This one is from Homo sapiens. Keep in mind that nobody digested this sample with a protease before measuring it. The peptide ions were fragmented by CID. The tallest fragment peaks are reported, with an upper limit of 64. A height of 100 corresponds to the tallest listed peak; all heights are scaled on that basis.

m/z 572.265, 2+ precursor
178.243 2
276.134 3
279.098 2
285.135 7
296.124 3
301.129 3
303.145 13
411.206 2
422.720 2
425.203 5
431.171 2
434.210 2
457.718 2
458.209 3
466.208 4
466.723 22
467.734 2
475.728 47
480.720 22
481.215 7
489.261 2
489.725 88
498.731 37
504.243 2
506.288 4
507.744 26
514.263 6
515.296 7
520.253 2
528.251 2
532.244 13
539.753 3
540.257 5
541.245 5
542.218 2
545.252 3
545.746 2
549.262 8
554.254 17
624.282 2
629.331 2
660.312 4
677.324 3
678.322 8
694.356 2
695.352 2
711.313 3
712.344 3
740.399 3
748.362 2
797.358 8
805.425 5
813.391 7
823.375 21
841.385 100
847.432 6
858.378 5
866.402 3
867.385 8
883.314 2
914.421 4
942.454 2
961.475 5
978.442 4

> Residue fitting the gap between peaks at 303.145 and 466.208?
The gap comes to 163.063. The residue that fits is tyrosine (Y), residue mass 163.063.

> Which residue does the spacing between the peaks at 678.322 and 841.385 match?
The spacing comes out at 163.063. That corresponds to tyrosine (Y), residue mass 163.063.

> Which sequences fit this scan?
ERFSGTYHF
Probability: 99%
Not ruled out: none close

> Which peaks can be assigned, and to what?
y2 303.15, y3 466.21, y5 624.28, y6 711.31, y7 858.38, y8++ 507.74, b4 520.25, b6 678.32, b7 841.39, b8 978.44, b8++ 489.73, y2-H2O 285.14, b6-H2O 660.31, b7-H2O 823.38, b8-H2O++ 480.72, b8-NH3++ 481.22, a7 813.39, int. YH 301.13
Probable second peptide in the scan: REIDYKTAF (2+, m/z 571.80): b4 514.26, y5 629.33, b5 677.32, b6 805.43